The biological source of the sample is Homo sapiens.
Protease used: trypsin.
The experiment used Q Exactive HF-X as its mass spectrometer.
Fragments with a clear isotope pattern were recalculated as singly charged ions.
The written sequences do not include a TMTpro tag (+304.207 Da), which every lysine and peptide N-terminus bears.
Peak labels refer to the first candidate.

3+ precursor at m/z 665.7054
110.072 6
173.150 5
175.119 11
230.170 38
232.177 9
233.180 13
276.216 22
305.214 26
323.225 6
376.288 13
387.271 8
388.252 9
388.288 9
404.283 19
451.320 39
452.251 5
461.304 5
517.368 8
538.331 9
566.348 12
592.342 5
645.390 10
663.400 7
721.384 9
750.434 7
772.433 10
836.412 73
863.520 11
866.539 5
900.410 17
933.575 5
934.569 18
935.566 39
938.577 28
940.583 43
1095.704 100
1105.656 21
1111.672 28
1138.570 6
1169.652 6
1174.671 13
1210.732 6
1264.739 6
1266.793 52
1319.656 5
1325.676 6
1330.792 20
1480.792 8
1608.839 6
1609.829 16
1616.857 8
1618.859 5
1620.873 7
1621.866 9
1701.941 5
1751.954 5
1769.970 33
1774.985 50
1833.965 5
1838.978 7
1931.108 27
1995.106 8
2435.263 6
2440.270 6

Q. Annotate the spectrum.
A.
- 451.32: y1 +K
- 566.35: y2 +D
- 1095.70: y4 +PK
- 1210.73: y5 +D
- 772.43: y8²⁺ +GFE
- 452.25: b1 +M(+15.99)
- 900.41: b5
- 592.34: b3-CH4SO
- 721.38: b4-CH4SO
- 836.41: b5-CH4SO
- 1480.79: b8-CH4SO
- 1995.11: parent
- 305.21: whole tag

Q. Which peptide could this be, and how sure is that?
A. M(+15.99)GFEDPKDK, 0.99